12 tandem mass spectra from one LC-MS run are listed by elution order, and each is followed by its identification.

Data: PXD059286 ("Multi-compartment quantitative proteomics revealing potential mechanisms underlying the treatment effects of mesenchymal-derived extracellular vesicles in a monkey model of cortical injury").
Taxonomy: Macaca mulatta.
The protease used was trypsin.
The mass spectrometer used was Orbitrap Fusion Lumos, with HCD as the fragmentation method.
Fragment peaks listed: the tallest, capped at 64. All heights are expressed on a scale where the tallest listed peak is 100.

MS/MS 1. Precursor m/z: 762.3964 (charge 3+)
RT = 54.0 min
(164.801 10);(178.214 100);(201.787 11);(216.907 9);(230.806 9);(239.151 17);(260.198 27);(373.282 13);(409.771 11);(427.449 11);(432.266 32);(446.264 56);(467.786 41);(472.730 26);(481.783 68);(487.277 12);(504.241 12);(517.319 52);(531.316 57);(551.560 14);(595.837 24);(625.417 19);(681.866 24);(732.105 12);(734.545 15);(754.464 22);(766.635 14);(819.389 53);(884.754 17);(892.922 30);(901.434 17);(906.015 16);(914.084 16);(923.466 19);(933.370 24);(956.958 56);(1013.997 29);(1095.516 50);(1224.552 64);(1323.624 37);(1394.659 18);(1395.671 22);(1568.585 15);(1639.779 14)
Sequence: VRQLKEHAVEGDC[Carbamidomethyl]DFQLLK - 0.99
Molecular formula: C99H161N29O31S
Precursor error: +1.7 ppm
Explained intensity: 56%
Stretches of unproven order: V1-K5, G11-D12, C13-D14, L18-K19
Marked peaks:
ion	m/z
b8++	481.78
y10	1224.55
b9++	531.32
b16++	956.96
b7++	446.26
b14++	819.39
y9	1095.52
y11	1323.62
b15++	892.92
y2	260.20
b10++	595.84
b12++	681.87
y12 13C	1395.67
b6	754.46
b5	625.42
y7	923.47
y12	1394.66
b2-NH3	239.15
y3	373.28

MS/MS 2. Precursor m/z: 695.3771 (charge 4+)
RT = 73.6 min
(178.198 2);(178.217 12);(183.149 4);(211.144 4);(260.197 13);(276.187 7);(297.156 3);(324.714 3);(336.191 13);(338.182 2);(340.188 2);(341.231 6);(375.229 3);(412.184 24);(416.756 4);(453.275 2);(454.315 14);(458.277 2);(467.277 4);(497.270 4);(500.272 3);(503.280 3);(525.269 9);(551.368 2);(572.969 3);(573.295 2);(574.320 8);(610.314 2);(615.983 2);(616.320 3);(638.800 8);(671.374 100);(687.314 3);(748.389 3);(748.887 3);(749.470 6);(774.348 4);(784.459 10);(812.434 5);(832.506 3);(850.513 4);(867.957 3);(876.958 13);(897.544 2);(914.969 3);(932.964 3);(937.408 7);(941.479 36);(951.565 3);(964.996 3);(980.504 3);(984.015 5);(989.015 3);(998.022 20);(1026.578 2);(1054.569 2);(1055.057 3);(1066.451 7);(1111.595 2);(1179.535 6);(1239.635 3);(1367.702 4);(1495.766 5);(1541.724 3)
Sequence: ALRLPPTTTC[Carbamidomethyl]QQQKEELLPAQDIK - 0.99
Molecular formula: C120H204N34O39S
Precursor error: +1.7 ppm
Explained intensity: 80%
Stretches of unproven order: A1-R3, I23-K24
Marked peaks:
ion	m/z
y6	671.37
b16++	941.48
internal PAQD	412.18
b17++	998.02
b4	454.32
y6++	336.19
b15++	876.96
y2	260.20
y7	784.46
internal PAQDI	525.27
y5	574.32
b5++	276.19
b7	749.47
b3	341.23
b13	1495.77
b14++	812.43
b9-H2O++	467.28
internal LP	211.14
b8	850.51
internal LP-CO	183.15
b8-H2O++	416.76
b12	1367.70
b15-H2O++	867.96
y16++	965.00
internal KEEL	500.27
b16-NH3++	932.96
b13++ 13C	748.89
b9	951.57
internal PAQ	297.16
y4	503.28
b17-H2O++	989.02
y3	375.23
b6++	324.71
b8-H2O	832.51
b13++	748.39
b18++	1054.57
y9	1026.58
y8	897.54
b5	551.37
b10	1111.60

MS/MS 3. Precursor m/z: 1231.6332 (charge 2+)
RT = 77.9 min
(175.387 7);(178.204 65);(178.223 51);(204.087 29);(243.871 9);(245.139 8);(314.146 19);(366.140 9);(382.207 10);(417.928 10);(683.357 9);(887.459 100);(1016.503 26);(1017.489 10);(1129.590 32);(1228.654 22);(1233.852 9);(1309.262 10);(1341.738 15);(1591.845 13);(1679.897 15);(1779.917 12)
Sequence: AGGQIQQTSYSIVLEPQGQTQTK - 0.90
Molecular formula: C105H172N30O38
Precursor error: +2.8 ppm
Explained intensity: 49%
Stretches of unproven order: A1-Q4, I5-Q7, T8-S9, Y10-S11, P16-K23
Marked peaks:
ion	m/z
y8	887.46
y10	1129.59
y9	1016.50
y11	1228.65
b4	314.15
y12	1341.74
y14	1591.85
y16	1779.92

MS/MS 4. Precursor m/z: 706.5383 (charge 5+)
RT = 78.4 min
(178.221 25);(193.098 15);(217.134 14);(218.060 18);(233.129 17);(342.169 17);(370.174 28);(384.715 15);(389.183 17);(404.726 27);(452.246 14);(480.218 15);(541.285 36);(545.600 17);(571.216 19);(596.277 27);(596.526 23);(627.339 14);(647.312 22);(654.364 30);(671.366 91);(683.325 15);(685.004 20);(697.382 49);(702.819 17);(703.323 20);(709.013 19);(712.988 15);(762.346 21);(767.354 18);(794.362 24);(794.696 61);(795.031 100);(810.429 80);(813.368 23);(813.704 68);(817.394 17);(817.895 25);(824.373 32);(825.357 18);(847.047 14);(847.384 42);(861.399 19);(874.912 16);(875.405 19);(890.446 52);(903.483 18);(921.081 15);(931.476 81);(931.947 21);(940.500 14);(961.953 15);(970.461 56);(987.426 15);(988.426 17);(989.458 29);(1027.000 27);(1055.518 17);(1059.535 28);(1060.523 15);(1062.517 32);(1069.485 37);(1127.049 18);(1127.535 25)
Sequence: NLRWTPYQGC[Carbamidomethyl]EALC[Carbamidomethyl]C[Carbamidomethyl]PEPKLDSAQITQHR - 0.99
Molecular formula: C150H234N46O47S3
Precursor error: +1.5 ppm
Explained intensity: 44%
Stretches of unproven order: N1-T5, G9-C10, P16-E17, P18-L20, S22-Q24, T26-R29
Marked peaks:
ion	m/z
b5	671.37
b7	931.48
y14++	810.43
y16++	970.46
y15++	890.45
y12++	697.38
y4	541.29
y18++	1062.52
y5	654.36
b8	1059.54
y17++	1027.00
y16+++	647.31
b11++	703.32
y17+++	685.00
b14++	875.41
a7	903.48
internal GC[Carbamidomethyl]	218.06
y19++	1127.05
y9	1055.52
internal PYQ	389.18
y16-NH3++	961.95
y23+++	921.08
b6++	384.72
y8	940.50

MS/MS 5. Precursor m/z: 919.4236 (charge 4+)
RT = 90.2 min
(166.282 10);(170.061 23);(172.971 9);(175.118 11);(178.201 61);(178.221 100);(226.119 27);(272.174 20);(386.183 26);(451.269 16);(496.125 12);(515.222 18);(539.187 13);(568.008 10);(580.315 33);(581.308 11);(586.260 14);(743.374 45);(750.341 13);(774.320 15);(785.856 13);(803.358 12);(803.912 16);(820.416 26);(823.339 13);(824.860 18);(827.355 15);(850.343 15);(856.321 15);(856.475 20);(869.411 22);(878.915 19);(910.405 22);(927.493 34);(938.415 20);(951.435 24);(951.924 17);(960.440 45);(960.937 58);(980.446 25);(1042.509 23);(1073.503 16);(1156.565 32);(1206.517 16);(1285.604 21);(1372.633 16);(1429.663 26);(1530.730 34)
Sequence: TFHEASEDC[Carbamidomethyl]ISRGGTLGTPQTGSENDALYEYLR - 0.99
Molecular formula: C155H236N44O58S
Precursor error: +1.7 ppm
Explained intensity: 51%
Stretches of unproven order: T1-H3, S6-G14, L16-T18, P19-Q20, A27-L28, Y31-L32
Marked peaks:
ion	m/z
b18++ 13C	960.94
b18++	960.44
y5	743.37
y13	1530.73
y7	927.49
y4	580.32
y9	1156.57
internal PQ	226.12
y12	1429.66
b3	386.18
b18-H2O++	951.44
y8	1042.51
y15-H2O++	869.41
y10	1285.60
b15++	824.86
b4	515.22
b18-NH3++	951.92
y11	1372.63
y3	451.27
b14++	774.32
b5	586.26
y1	175.12

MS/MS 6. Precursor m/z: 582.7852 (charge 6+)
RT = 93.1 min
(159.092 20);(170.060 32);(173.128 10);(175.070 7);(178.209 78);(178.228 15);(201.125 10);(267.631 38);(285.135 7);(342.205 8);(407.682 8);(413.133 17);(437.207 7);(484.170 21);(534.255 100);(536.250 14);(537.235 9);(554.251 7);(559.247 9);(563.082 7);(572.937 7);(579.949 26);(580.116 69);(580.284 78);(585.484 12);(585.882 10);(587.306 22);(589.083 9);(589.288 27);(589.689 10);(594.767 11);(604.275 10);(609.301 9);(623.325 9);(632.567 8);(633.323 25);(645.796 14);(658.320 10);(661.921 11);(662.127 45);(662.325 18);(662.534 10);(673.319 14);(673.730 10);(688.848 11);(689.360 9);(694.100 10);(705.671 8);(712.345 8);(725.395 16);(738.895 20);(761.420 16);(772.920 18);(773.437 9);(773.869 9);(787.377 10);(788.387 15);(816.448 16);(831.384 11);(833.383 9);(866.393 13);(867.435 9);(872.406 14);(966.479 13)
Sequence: WERPFDVEATKEEDFHVDQATTVKVPMMR - 0.90
Molecular formula: C154H235N41O48S2
Precursor error: +0.7 ppm
Explained intensity: 37%
Stretches of unproven order: W1-D6, V7-D14, F15-V23, M27-R29
Marked peaks:
ion	m/z
y4	534.26
precursor-NH3^6 13C2	580.28
precursor-NH3^6 13C	580.12
y4++	267.63
precursor-NH3^6	579.95
y5	633.32
y15+++	587.31
Imm-W	159.09
y6	761.42
b6	831.38
b6-NH3++	407.68
y3	437.21

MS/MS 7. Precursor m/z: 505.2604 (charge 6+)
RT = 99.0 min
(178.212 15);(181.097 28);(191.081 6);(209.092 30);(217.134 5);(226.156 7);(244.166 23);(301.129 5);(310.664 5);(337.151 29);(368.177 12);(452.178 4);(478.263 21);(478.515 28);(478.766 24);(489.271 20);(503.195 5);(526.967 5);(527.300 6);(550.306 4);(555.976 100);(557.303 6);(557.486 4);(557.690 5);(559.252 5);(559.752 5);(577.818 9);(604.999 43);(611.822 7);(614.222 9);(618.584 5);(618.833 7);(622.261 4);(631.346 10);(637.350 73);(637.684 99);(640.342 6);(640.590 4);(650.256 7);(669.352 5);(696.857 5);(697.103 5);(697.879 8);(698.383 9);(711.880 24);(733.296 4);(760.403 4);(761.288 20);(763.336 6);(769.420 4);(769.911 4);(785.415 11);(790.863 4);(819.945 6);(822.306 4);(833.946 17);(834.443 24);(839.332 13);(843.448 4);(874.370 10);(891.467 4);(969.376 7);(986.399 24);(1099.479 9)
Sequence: EPQDSYHFLPFSLPHRRPHFFFPK - 0.90
Molecular formula: C147H200N38O33
Precursor error: +1.6 ppm
Explained intensity: 54%
Stretches of unproven order: E1-Q3, D4-L9, P14-F22, P23-K24
Marked peaks:
ion	m/z
y13+++	555.98
y15+++ 13C	637.68
y15+++	637.35
y14+++	605.00
b2-H2O	209.09
b3-H2O	337.15
b8-H2O	986.40
y2	244.17
y11+++	489.27
b7-H2O	839.33
b9-H2O	1099.48
y2-H2O	226.16
y12+++ 13C	527.30
y12+++	526.97
b9++ 13C	559.75
internal YH	301.13
b9++	559.25
y21+++	891.47
b4-H2O	452.18

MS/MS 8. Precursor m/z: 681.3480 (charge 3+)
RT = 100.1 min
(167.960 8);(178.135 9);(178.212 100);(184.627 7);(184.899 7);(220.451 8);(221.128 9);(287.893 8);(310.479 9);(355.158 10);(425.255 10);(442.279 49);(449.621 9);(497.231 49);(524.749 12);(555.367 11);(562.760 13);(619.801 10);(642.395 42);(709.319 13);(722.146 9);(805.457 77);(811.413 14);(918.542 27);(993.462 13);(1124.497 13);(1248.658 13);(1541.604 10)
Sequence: SHEFHAINGMIYSLPGLR - 0.90
Molecular formula: C92H140N26O25S
Precursor error: +0.9 ppm
Explained intensity: 58%
Stretches of unproven order: S1-A6, I7-G9, P15-R18
Marked peaks:
ion	m/z
y7	805.46
b9++	497.23
y4	442.28
y6	642.40
y8	918.54
b10++	562.76
b6	709.32
b10	1124.50
b9	993.46
y5	555.37
y4-NH3	425.26
b6++	355.16

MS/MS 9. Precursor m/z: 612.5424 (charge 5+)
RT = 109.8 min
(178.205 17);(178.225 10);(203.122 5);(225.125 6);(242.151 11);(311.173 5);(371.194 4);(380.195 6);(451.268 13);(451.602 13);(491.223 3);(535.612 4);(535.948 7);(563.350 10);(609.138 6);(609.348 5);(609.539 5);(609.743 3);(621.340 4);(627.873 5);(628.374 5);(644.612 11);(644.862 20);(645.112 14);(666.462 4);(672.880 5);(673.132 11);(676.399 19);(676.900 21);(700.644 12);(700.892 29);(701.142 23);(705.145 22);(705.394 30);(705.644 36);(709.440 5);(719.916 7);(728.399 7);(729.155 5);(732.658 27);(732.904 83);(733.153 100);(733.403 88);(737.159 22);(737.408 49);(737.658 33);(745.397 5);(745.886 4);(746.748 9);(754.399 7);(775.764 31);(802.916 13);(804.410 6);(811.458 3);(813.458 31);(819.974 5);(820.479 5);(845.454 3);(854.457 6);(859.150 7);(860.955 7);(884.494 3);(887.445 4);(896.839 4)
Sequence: LQELHLSSNRLESLSPEFLRPVPQLR - 0.99
Molecular formula: C136H224N40O40
Precursor error: +1.1 ppm
Explained intensity: 27%
Stretches of unproven order: L1-Q2, S8-L11, F18-R20, P21-R26
Marked peaks:
ion	m/z
y21+++	813.46
y20+++	775.76
y11++ 13C	676.90
y11++	676.40
y11+++ 13C	451.60
y11+++	451.27
b2	242.15
y9++	563.35
y19+++	746.75
y22+++	859.15
b13++	754.40
y12++	719.92
internal ELH	380.20
b2-NH3	225.13
b15++	854.46
precursor-NH3^5	609.14
b13-H2O++	745.40
y14++ 13C	820.48
b5++	311.17
y10++ 13C	628.37
y10++	627.87
y6	709.44
y14++	819.97
y23+++	896.84
b5	621.34
b13-NH3++	745.89
b3	371.19
y14-NH3++	811.46
y15++	884.49
b15-H2O++	845.45

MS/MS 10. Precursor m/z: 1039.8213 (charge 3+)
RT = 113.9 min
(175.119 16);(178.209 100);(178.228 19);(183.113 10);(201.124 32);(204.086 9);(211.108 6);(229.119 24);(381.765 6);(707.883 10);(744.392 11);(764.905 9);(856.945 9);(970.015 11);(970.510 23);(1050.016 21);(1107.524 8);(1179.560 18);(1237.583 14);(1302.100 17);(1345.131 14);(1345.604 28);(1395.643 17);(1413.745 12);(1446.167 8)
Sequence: EVVTSEDGSDC[Carbamidomethyl]PEAIDLGIGTLDEFRHR - 0.90
Molecular formula: C130H205N37O50S
Precursor error: +2.1 ppm
Explained intensity: 51%
Stretches of unproven order: E1-V2, S5-D7, G8-S9, P12-E13, A14-I15, L17-D23, E24-H27
Marked peaks:
ion	m/z
a2	201.12
b2	229.12
y17++ 13C	970.51
y18++	1050.02
y21++	1179.56
y25++	1395.64
y1	175.12
y24++	1345.13
y12	1413.75
y5	744.39
y17++	970.02
y13++	764.91
y15++	856.95
y19++	1107.52
b2-H2O	211.11

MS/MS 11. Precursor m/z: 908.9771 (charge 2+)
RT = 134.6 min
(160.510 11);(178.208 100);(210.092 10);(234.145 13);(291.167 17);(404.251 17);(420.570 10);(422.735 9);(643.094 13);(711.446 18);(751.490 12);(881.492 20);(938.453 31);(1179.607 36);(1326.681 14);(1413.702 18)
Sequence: [Gln->pyro-Glu]-QIRGLEEELQFSLGSK - 0.90
Molecular formula: C80H129N21O27
Precursor error: +1.6 ppm
Explained intensity: 42%
Stretches of unproven order: Q1-E8, L9-Q10, S15-K16
Marked peaks:
ion	m/z
b10	1179.61
b8	938.45
b12	1413.70
y3	291.17
y4	404.25
b11	1326.68
y2	234.15

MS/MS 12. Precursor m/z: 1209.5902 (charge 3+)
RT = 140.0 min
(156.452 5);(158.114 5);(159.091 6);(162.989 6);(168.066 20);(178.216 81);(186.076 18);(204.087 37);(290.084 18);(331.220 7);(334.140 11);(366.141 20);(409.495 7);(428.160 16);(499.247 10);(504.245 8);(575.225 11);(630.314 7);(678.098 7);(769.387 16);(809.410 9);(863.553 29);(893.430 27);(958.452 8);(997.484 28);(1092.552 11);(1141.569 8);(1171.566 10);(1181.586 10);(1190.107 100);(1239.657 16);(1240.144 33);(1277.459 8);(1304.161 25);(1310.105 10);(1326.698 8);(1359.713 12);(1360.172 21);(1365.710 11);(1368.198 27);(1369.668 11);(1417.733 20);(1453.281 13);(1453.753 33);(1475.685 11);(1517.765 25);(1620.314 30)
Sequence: EC[Carbamidomethyl]VGFEAVQEVPVGLVQPASAALYDYYNPERR - 0.90
Molecular formula: C162H244N42O51S
Precursor error: -0.7 ppm
Explained intensity: 41%
Stretches of unproven order: E1-C2, V3-F5, E6-A7, V13-Q17, P18-D25, Y26-E30
Marked peaks:
ion	m/z
y21++	1190.11
y7	997.48
y24++	1368.20
y15++	893.43
y27++	1517.77
y23++	1304.16
y25++	1417.73
b2	290.08
y22++	1239.66
b4-H2O	428.16
internal GFE	334.14
b5-H2O	575.23
y7++	499.25
y21-NH3++	1181.59
y20++	1141.57
y2	331.22